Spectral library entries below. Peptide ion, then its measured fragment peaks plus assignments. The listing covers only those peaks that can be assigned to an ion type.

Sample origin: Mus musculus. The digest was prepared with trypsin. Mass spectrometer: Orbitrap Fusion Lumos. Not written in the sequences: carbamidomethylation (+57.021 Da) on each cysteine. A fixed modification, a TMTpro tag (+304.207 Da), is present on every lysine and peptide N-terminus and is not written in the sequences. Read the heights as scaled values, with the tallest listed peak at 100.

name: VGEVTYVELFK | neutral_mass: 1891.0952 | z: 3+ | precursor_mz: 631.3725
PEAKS
120.080, Intensität 8.9 (imm(F))
136.075, Intensität 59.3 (imm(Y))
183.112, Intensität 3.8 (internal VT-18)
187.071, Intensität 1.2 (internal GE)
201.123, Intensität 3.6 (internal VT)
215.139, Intensität 4.0 (internal EL-28)
229.118, Intensität 7.2 (internal EV)
235.144, Intensität 6.3 (internal YV-28)
237.123, Intensität 3.8 (internal TY-28)
243.133, Intensität 1.4 (internal EL)
263.138, Intensität 3.9 (internal YV)
265.118, Intensität 2.4 (internal TY)
299.697, Intensität 2.2 (y_2(2+))
305.214, Intensität 8.0 (tag ion)
364.186, Intensität 1.1 (internal VTY)
376.287, Intensität 2.4 (a_1)
392.181, Intensität 1.5 (internal YVE)
404.282, Intensität 13.3 (b_1)
451.319, Intensität 57.4 (y_1)
461.304, Intensität 5.7 (b_2)
562.351, Intensität 4.8 (a_3)
590.346, Intensität 42.0 (b_3)
598.388, Intensität 60.0 (y_2)
661.420, Intensität 4.1 (a_4)
689.414, Intensität 32.8 (b_4)
711.471, Intensität 18.4 (y_3)
762.467, Intensität 1.9 (a_5)
772.451, Intensität 100.0 (b_5-18)
790.462, Intensität 71.7 (b_5)
822.503, Intensität 3.9 (y_4-18)
840.514, Intensität 14.0 (y_4)
925.530, Intensität 7.2 (a_6)
935.514, Intensität 25.8 (b_6-18)
939.581, Intensität 3.3 (y_5)
953.524, Intensität 30.2 (b_6)
1024.598, Intensität 1.1 (a_7)
1052.593, Intensität 7.0 (b_7)
1181.635, Intensität 9.7 (b_8)
END
Assignment confidence: very strong